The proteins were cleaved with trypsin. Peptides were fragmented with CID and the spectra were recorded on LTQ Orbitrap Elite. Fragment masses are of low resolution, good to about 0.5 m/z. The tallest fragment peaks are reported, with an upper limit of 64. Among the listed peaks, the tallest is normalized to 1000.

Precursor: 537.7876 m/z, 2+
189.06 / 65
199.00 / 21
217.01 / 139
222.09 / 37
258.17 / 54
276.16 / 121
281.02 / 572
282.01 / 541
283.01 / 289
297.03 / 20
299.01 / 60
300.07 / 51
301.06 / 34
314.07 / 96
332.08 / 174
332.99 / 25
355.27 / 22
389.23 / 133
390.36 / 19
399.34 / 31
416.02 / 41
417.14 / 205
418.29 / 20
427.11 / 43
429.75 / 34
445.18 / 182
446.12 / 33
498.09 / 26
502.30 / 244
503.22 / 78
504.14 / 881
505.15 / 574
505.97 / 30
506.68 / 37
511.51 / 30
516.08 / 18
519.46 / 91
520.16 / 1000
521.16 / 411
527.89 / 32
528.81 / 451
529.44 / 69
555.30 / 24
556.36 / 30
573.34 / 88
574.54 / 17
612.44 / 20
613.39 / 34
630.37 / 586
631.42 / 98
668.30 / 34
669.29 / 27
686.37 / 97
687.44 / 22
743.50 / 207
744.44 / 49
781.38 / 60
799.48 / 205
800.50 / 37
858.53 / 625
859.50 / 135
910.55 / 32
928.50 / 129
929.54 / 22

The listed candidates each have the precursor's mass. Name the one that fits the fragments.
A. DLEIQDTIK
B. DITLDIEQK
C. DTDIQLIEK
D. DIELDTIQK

Option C. The b and y ion matches total 1 for A, 2 for B, 14 for C and 3 for D.

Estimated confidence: 99%
Fragment matches:
* 189.06 = a2
* 199.00 = b2-H2O
* 217.01 = b2
* 258.17 = y2-H2O
* 276.16 = y2
* 314.07 = b3-H2O
* 332.08 = b3
* 389.23 = y3
* 390.36 = y3 M+1
* 427.11 = b4-H2O
* 429.75 = y7²⁺
* 445.18 = b4
* 446.12 = b4 M+1
* 502.30 = y4
* 503.22 = y4 M+1
* 528.81 = p-H2O²⁺
* 555.30 = b5-H2O
* 573.34 = b5
* 612.44 = y5-H2O
* 613.39 = y5-NH3
* 630.37 = y5
* 631.42 = y5 M+1
* 668.30 = b6-H2O
* 686.37 = b6
* 687.44 = b6 M+1
* 743.50 = y6
* 744.44 = y6 M+1
* 781.38 = b7-H2O
* 799.48 = b7
* 800.50 = b7 M+1
* 858.53 = y7
* 859.50 = y7 M+1
* 910.55 = b8-H2O
* 928.50 = b8
* 929.54 = b8 M+1